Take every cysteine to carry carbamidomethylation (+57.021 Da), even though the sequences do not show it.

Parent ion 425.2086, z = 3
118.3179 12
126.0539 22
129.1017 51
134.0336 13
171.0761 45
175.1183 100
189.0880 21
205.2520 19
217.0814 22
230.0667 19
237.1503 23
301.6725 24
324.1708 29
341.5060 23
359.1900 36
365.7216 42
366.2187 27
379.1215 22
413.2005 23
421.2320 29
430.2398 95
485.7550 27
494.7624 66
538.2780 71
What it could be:
1. [-17.0265]-QSSEEKEAARR: confident
Chemical formula: C50H84N18O21; Theoretical neutral mass: 1272.6058 Da; Share of listed intensity explained: 70%; Cleavages seen: 7 of 10; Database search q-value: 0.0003; Source protein: Guanine nucleotide-binding protein G(z) subunit alpha (GNAZ, P19086); Residues: 5-15; Precursor neutral mass: 1272.604 Da
Peak identities:
| m/z | ion |
|---|---|
| 171.0761 | a2 |
| 175.1183 | y1 |
| 189.0880 | int(SE-28) |
| 217.0814 | int(SE) |
| 237.1503 | y4^2+ |
| 301.6725 | y5^2+ |
| 359.1900 | y9^3+ |
| 365.7216 | y6^2+ |
| 421.2320 | y7-18^2+ |
| 430.2398 | y7^2+ |
| 485.7550 | y8-18^2+ |
| 494.7624 | y8^2+ |
| 538.2780 | y9^2+ |

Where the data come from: The sample is from Homo sapiens. Protease used: trypsin. Mass spectrometer: Orbitrap Fusion Lumos.